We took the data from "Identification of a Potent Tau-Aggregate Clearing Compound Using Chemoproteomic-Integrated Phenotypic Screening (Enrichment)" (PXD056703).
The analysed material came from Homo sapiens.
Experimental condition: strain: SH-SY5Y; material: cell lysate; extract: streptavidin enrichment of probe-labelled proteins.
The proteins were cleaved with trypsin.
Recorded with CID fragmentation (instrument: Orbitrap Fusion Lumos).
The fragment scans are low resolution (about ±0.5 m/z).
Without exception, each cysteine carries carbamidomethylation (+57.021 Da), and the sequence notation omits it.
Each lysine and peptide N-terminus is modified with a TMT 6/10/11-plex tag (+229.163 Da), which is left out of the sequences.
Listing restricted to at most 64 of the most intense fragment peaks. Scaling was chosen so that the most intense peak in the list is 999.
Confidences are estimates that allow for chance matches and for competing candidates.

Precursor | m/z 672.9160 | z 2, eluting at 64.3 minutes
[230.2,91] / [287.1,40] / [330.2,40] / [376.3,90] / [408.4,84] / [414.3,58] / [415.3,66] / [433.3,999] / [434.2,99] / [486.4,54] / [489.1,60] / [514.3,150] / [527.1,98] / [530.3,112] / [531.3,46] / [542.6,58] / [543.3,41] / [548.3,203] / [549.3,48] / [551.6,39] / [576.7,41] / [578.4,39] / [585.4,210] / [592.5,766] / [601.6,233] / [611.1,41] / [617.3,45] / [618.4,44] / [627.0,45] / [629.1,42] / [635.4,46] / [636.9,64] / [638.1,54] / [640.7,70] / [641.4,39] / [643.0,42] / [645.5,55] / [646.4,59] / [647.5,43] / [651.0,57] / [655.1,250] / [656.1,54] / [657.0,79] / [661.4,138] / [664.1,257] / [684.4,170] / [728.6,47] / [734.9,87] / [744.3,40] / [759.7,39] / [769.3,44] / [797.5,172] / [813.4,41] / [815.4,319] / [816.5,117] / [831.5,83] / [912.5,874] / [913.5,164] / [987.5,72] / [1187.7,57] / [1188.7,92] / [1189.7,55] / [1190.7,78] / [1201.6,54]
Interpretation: GAGVAVLN[Deamidated]GK
ID confidence: confident
Mods: deamidation on N8; Monoisotopic mass: 1343.8178 Da; Share of listed intensity explained: 49%; From protein: Influenza virus NS1A-binding protein (IVNS1ABP, Q9Y6Y0); Location: 551-560; Protein's organism: Homo sapiens; Neutral mass: 1343.817 Da
Identified fragments: 287.1 = b1+ | 330.2 = a2+ | 376.3 = y1+ | 433.3 = y2+ | 434.2 = y2+ 13C | 486.4 = a4+ | 514.3 = b4+ | 530.3 = y3-H2O+ | 548.3 = y3+ | 549.3 = y3+ 13C | 585.4 = b5+ | 661.4 = y4+ | 664.1 = p-H2O++ | 684.4 = b6+ | 797.5 = b7+ | 813.4 = y6-H2O+ | 831.5 = y6+ | 912.5 = b8+ | 987.5 = y8+